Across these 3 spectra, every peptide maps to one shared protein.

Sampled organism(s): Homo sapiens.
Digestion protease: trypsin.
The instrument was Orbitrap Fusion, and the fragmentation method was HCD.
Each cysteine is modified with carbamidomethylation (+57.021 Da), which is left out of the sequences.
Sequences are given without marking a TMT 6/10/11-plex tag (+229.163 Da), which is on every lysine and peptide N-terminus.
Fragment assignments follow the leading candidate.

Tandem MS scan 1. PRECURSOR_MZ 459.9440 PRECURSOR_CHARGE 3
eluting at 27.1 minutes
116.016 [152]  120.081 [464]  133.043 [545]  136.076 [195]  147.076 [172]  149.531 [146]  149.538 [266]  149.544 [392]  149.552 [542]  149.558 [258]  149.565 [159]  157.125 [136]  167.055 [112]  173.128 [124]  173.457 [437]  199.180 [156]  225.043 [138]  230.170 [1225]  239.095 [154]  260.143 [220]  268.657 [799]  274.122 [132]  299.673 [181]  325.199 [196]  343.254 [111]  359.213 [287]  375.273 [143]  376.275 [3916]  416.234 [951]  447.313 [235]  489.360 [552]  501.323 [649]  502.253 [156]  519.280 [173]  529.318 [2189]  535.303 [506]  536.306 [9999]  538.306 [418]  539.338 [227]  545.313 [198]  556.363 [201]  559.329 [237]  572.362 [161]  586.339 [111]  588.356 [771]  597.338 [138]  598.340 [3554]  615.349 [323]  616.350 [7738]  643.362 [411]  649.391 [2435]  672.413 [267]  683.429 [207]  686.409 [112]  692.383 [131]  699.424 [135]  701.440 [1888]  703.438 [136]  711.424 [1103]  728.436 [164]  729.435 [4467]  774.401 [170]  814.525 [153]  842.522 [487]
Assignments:
ion	m/z
y1 +K	376.275
y2 +C	536.306
y2^2	268.657
y3 +L	649.391
y3^2	325.199
b1 +E	359.213
b2 +G	416.234
b3 +L	529.318
b4 +S	616.350
b5 +L	729.435
b6 +L	842.522
y2-NH3	519.280
y2-NH3^2	260.143
b4-H2O	598.340
b5-H2O	711.424
a3	501.323
a4	588.356
a5	701.440
a6	814.525
int LC	274.122
imm(C(cam))	133.043
cleaved tag	230.170
Proposed peptide: EGLSLLCK - very strong

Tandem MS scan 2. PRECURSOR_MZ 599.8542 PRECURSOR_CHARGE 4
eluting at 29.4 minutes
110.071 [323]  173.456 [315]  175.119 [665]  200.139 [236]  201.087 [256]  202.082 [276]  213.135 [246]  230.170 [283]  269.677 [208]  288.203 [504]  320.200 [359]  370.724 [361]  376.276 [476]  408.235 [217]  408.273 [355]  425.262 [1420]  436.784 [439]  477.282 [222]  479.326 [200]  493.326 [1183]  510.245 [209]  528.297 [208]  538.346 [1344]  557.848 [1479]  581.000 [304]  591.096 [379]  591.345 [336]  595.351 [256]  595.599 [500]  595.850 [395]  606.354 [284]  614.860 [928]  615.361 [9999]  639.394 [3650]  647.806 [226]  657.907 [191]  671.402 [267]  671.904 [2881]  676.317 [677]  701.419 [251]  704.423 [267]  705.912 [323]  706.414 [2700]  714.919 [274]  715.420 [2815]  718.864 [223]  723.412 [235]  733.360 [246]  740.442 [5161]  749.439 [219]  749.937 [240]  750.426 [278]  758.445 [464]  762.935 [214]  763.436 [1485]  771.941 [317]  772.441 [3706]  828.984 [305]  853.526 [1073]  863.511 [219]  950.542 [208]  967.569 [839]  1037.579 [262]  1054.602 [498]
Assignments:
ion	m/z
y1 +R	175.119
y2 +L	288.203
y3 +H	425.262
y3^2	213.135
y4 +L	538.346
y4^2	269.677
y5 +T	639.394
y5^2	320.200
y6 +T	740.442
y6^2	370.724
y7 +L	853.526
y8 +N	967.569
y9 +S	1054.602
b3^2 +KVE	408.273
b4^2 +G	436.784
b5^2 +L	493.326
b6^2 +E	557.848
b7^2 +D	615.361
b8^2 +L	671.904
b9^2 +S	715.420
b10^2 +N	772.441
b11^2 +L	828.984
y3-NH3	408.235
y6-NH3	723.412
y8-NH3	950.542
y9-NH3	1037.579
b7-H2O^2	606.354
b9-H2O^2	706.414
b10-H2O^2	763.436
precursor-H2O^4	595.351
precursor-NH3^4	595.599
int SN	202.082
imm(H)	110.071
cleaved tag	230.170
precursor-NH3^4 13C	595.850
Proposed peptide: KVEGLEDLSNLTTLHLR - very strong

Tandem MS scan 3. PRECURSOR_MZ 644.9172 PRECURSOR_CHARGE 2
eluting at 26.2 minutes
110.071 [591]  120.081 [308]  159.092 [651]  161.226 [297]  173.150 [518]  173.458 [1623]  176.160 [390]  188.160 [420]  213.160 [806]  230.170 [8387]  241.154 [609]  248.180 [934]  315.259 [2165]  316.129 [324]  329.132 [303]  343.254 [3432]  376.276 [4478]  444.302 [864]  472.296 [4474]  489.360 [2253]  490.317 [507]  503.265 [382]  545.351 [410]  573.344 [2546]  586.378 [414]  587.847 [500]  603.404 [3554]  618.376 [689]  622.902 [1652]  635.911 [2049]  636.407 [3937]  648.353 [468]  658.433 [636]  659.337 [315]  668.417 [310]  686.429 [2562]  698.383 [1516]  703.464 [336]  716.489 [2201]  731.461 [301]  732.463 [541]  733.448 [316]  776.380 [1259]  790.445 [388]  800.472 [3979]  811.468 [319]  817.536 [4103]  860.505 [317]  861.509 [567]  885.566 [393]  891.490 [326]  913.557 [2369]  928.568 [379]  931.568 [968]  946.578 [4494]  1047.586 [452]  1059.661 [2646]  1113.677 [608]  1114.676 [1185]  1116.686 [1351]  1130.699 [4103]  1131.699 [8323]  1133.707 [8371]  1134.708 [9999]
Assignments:
ion	m/z
y1 +K	376.276
y2 +L	489.360
y3 +N	603.404
y4 +L	716.489
y5 +T	817.536
y6 +E	946.578
b1 +L	343.254
b2 +E	472.296
b3 +T	573.344
b4 +L	686.429
b5 +N	800.472
b6 +L	913.557
y3-NH3	586.378
y6-H2O	928.568
b4-H2O	668.417
a1	315.259
a2	444.302
a3	545.351
a4	658.433
a6	885.566
precursor-H2O^2	635.911
precursor-NH3^2	636.407
cleaved tag	230.170
Proposed peptide: LETLNLK - very strong

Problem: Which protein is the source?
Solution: Leucine-rich repeat-containing protein 23 (LRRC23, Q53EV4).

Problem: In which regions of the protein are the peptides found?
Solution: EGLSLLCK (55-62), LETLNLK (157-163), KVEGLEDLSNLTTLHLR (214-230).

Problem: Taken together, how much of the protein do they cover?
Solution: covered=32; length=343 residues; coverage=9%